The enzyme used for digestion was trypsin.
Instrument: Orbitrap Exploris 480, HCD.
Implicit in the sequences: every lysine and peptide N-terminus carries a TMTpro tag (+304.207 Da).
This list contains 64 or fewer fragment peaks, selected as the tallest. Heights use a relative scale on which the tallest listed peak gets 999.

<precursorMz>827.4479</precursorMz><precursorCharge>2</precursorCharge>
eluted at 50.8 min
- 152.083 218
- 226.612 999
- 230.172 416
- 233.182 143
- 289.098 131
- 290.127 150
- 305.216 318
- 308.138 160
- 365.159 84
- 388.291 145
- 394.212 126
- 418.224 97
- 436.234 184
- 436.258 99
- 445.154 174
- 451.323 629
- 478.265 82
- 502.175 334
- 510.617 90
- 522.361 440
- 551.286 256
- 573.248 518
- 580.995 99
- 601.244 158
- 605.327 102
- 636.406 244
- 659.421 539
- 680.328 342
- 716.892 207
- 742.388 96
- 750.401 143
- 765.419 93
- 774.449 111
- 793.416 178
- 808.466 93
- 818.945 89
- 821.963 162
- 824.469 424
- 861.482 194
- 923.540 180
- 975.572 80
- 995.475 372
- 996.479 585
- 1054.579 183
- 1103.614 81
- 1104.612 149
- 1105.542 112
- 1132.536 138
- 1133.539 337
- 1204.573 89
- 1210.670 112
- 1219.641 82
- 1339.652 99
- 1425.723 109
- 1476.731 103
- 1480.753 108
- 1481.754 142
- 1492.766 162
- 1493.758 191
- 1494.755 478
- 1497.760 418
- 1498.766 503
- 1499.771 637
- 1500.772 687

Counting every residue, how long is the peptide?
It contains 9 residues.

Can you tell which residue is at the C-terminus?
Lysine (K)

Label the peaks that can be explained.
- 451.32: y1+
- 522.36: y2+
- 659.42: y3+
- 774.45: y4+
- 861.48: y5+
- 1103.61: y7+
- 436.26: b1+
- 551.29: b2+
- 680.33: b3+
- 793.42: b4+
- 995.48: b6+
- 1132.54: b7+
- 765.42: a4+
- 305.22: intact tag

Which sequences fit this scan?
MDEISDHAK
Confidence: near certain, 99%

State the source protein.
Eukaryotic translation initiation factor 5 (Eif5, P59325), residues 214 to 222.

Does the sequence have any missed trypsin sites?
No missed cleavages.